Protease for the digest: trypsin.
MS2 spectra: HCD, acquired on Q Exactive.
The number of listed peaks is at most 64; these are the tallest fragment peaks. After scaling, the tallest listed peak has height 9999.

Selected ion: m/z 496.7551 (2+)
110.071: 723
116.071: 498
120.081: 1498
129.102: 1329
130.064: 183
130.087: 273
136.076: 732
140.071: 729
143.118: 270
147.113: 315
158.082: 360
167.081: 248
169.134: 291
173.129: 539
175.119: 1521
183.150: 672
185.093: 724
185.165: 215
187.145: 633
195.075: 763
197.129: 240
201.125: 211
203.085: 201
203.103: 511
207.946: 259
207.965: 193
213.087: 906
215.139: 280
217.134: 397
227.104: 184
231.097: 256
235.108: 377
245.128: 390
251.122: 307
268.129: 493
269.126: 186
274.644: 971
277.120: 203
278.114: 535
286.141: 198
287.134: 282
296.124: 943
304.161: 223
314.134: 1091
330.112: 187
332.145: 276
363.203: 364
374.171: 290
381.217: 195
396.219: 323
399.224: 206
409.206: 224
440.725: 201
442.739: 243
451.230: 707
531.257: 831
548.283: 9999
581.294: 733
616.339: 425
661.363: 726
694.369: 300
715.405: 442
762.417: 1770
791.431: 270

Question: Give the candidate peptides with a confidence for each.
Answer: ETTLPFER
Reliability: confident
Next best: none in contention

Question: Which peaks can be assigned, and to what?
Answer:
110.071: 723 ?
116.071: 498 ?
120.081: 1498 imm(F)
129.102: 1329 ?
130.064: 183 ?
130.087: 273 ?
136.076: 732 ?
140.071: 729 ?
143.118: 270 ?
147.113: 315 ?
158.082: 360 ?
167.081: 248 ?
169.134: 291 ?
173.129: 539 ?
175.119: 1521 y1
183.150: 672 ?
185.093: 724 ?
185.165: 215 ?
187.145: 633 internal TL-CO
195.075: 763 ?
197.129: 240 internal TL-H2O
201.125: 211 ?
203.085: 201 ?
203.103: 511 a2
207.946: 259 ?
207.965: 193 ?
213.087: 906 b2-H2O
215.139: 280 internal TL
217.134: 397 internal PF-CO
227.104: 184 ?
231.097: 256 b2
235.108: 377 ?
245.128: 390 internal PF
251.122: 307 ?
268.129: 493 ?
269.126: 186 ?
274.644: 971 y4++
277.120: 203 internal FE
278.114: 535 ?
286.141: 198 ?
287.134: 282 y2-NH3
296.124: 943 ?
304.161: 223 y2
314.134: 1091 b3-H2O
330.112: 187 ?
332.145: 276 b3
363.203: 364 ?
374.171: 290 internal PFE
381.217: 195 ?
396.219: 323 ?
399.224: 206 ?
409.206: 224 ?
440.725: 201 ?
442.739: 243 ?
451.230: 707 y3
531.257: 831 y4-NH3
548.283: 9999 y4
581.294: 733 ?
616.339: 425 ?
661.363: 726 y5
694.369: 300 ?
715.405: 442 ?
762.417: 1770 y6
791.431: 270 ?